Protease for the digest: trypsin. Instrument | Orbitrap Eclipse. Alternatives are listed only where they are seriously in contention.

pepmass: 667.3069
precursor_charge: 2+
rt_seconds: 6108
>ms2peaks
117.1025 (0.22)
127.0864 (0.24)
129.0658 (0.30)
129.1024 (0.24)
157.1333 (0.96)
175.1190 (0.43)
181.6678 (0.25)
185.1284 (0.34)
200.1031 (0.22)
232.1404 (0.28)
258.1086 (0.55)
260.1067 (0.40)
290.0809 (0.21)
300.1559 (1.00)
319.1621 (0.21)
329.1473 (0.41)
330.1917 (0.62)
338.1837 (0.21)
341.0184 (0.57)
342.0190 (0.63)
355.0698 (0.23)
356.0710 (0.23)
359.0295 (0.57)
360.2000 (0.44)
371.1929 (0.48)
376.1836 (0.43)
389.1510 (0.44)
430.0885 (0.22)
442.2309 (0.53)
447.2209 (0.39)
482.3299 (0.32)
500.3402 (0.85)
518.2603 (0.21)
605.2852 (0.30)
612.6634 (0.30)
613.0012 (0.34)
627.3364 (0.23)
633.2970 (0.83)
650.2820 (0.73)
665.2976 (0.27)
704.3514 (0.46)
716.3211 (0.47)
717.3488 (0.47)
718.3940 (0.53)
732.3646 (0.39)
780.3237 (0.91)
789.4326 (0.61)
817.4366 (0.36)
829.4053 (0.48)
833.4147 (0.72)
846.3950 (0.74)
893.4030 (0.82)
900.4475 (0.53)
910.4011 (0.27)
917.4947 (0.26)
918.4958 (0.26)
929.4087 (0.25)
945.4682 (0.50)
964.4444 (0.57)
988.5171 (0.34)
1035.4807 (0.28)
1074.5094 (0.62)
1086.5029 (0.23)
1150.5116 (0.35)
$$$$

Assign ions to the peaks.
{"175.12": "y1 +R", "232.14": "y2 +G", "360.20": "y4 +GA", "717.35": "y7 +ELD", "846.40": "y8 +E", "945.47": "y9 +V", "1074.51": "y10 +E", "260.11": "b2 +VC(cam)", "389.15": "b3 +E"}

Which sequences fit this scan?
VC(cam)EVEELDGAGR [99%]

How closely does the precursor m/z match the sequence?
Taking 667.3063 as the calculated m/z, the error equals +0.9 ppm.

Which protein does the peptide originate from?
Calcium-transporting ATPase CtpE (ctpE, P9WPT1), residues 313 to 324.